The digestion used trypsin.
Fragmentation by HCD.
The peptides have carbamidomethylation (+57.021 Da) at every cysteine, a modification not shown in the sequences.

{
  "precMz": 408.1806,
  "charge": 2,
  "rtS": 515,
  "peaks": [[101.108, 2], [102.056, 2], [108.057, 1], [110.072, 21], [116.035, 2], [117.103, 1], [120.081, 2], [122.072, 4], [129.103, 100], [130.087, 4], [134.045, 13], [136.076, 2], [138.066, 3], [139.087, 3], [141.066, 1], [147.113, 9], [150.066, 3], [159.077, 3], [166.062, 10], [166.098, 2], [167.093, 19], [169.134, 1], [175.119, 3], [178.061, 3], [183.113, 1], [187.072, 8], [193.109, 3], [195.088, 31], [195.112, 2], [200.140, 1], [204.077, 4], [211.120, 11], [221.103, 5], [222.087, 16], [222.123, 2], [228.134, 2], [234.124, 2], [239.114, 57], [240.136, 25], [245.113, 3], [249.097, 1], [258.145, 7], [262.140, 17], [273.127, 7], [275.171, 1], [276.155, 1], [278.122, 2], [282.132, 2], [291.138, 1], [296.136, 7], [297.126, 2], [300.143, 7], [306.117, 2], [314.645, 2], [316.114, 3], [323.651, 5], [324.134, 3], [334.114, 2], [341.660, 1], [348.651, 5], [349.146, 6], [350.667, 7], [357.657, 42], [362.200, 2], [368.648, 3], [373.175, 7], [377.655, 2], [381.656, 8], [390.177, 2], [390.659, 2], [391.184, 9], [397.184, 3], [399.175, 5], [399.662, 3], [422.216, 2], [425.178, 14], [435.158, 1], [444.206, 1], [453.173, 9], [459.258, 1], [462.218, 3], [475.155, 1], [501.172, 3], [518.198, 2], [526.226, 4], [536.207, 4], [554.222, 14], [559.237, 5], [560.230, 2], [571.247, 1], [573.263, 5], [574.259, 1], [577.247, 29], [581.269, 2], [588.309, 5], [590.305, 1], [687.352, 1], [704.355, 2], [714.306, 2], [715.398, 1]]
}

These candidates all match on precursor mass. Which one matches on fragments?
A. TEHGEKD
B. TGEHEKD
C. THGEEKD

Select C (THGEEKD). b and y ion matches: 8 for A, 9 for B and 11 for C.

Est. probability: 0.99
Explained peaks: y1 (134.045) | y2 (262.140) | y3 (391.184) | y5 (577.247) | y6 (714.306) | y6++ (357.657) | b2 (239.114) | b3 (296.136) | b4 (425.178) | b5 (554.222) | b6++ (341.660) | y1-H2O (116.035) | y2-NH3 (245.113) | y3-H2O (373.175) | y5-H2O (559.237) | y6-H2O++ (348.651) | y6-NH3++ (349.146) | b2-H2O (221.103) | b3-H2O (278.122) | b5-H2O (536.207) | a2 (211.120) | a4 (397.184) | a5 (526.226) | precursor-H2O++ (399.175) | int(GE-CO) (159.077) | int(HG-CO) (167.093) | int(GE) (187.072) | int(HG) (195.088) | int(EK-H2O) (240.136) | int(EK) (258.145) | int(GEE) (316.114) | int(HGEE) (453.173) | immonium K (101.108) | immonium E (102.056) | immonium H (110.072)